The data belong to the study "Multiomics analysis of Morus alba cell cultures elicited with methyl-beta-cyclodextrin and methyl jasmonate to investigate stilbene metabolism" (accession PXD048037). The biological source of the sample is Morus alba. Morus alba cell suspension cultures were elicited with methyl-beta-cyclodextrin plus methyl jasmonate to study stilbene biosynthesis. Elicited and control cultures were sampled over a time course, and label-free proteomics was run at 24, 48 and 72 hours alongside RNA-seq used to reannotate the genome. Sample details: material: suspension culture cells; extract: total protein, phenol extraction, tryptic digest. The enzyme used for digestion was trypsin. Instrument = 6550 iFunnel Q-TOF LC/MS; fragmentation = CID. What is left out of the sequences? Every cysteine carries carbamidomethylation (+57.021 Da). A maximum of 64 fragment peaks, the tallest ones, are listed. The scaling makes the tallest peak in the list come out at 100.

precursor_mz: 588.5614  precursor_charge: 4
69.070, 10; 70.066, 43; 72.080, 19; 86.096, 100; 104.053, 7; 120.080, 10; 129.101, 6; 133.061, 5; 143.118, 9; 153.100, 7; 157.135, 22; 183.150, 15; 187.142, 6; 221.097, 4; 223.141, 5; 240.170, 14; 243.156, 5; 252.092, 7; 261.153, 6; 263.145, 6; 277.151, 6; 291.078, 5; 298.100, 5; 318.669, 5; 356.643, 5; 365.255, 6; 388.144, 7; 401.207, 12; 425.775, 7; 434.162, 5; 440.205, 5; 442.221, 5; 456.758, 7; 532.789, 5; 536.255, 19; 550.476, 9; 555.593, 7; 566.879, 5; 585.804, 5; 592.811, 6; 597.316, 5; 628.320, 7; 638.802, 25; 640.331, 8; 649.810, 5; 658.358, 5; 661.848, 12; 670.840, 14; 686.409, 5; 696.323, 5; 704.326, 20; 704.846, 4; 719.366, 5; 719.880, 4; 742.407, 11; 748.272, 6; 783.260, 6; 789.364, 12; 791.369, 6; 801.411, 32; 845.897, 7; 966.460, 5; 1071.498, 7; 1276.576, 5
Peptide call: GKEHVEVEYIVGPIPINDGTGK (uncertain)
Peak assignments:
  801.411 y8
  401.207 y8++
  1071.498 b9
  536.255 b9++
  670.840 b12++ +IVG
  719.366 b13++ +P
  129.101 y1-H2O
  661.848 b12-H2O++
  277.151 internal YI
  388.144 internal NDGT
  70.066 immonium P
  72.080 immonium V
  86.096 immonium L/I